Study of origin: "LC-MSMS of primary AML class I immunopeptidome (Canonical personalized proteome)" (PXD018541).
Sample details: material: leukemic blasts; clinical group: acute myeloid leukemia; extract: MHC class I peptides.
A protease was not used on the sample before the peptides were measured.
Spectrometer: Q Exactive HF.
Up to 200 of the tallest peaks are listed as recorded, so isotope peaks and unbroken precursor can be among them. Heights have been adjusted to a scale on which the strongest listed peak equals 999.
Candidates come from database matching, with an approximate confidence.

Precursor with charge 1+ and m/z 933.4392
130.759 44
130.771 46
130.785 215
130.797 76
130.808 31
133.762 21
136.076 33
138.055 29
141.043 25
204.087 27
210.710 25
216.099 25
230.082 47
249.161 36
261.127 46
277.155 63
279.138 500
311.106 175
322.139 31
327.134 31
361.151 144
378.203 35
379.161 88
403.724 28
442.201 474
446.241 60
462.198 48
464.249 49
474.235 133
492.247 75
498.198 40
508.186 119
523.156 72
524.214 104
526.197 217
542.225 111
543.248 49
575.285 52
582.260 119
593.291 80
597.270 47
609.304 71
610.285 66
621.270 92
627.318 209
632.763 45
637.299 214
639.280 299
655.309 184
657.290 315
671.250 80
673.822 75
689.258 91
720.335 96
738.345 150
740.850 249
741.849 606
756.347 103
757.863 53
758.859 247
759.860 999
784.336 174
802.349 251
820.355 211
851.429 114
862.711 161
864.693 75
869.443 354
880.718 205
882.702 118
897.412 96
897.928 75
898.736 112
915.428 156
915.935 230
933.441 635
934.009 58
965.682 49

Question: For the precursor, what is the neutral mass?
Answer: 932.432 Da, from (m/z − 1.00728) × 1.

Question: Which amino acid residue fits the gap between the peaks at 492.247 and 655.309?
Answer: The gap amounts to 163.062; the matching residue is tyrosine (Y) at residue mass 163.063.

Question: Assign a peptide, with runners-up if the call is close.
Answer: IYGGTYM(+15.99)L - very strong, 99%

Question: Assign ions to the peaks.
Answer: [(136.076, "imm(Y)"), (216.099, "int GGT"), (249.161, "a2+"), (261.127, "y2-H2O+"), (277.155, "b2+"), (279.138, "y2+"), (322.139, "int GTY"), (378.203, "y3-CH4SO+"), (379.161, "int YGGT"), (442.201, "y3+"), (464.249, "a5+"), (474.235, "b5-H2O+"), (492.247, "b5+"), (543.248, "y4+"), (582.260, "y5-H2O+"), (593.291, "y6-CH4SO+"), (627.318, "a6+"), (637.299, "b6-H2O+"), (639.280, "y6-H2O+"), (655.309, "b6+"), (657.290, "y6+"), (738.345, "b7-CH4SO+"), (784.336, "b7-H2O+"), (802.349, "b7+"), (820.355, "y7+"), (869.443, "prec-CH4SO+"), (915.428, "prec-H2O+"), (933.441, "prec+")]